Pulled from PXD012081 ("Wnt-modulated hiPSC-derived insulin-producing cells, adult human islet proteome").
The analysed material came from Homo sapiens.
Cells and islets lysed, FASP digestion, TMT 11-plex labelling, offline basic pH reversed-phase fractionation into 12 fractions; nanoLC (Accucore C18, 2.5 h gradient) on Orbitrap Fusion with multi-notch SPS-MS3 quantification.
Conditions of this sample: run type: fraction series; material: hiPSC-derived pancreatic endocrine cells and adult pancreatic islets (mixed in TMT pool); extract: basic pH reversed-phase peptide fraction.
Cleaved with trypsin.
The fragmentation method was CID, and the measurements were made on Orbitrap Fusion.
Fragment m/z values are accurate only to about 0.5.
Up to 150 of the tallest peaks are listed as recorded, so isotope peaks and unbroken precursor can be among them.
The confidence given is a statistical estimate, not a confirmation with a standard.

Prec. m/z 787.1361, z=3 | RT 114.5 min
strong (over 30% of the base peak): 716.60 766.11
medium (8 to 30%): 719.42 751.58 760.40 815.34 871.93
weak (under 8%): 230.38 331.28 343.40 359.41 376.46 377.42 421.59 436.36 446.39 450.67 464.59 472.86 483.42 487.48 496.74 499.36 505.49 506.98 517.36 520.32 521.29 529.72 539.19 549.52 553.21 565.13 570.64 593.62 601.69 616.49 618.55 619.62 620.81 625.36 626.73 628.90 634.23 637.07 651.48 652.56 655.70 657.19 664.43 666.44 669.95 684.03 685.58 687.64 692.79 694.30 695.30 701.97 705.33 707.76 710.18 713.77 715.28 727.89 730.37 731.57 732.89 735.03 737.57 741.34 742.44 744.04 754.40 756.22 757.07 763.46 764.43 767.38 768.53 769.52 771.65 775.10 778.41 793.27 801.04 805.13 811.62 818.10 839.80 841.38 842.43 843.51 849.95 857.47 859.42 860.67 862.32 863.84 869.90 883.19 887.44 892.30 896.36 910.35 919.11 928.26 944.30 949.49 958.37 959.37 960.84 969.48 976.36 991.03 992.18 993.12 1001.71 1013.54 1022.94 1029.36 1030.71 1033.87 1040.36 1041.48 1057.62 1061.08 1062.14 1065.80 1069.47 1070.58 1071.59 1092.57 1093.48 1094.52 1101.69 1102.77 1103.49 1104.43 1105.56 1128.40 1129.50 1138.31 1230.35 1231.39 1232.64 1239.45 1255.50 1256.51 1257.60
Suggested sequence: [+229.1629]-EM[+15.9949]QK[+229.1629]LPEAVQLIEK[+229.1629]
Estimated confidence: confident, 99%
Theoretical neutral mass: 2358.3801 Da | Mass error: +2.7 ppm | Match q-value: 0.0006 | Precursor neutral mass: 2358.386 Da
Annotated peaks: 376.46 is y1 | 377.42 is y1 M+1 | 505.49 is y2 | 618.55 is y3 | 619.62 is y3 M+1 | 634.23 is b3 | 731.57 is y4 | 815.34 is b10++ | 871.93 is b11++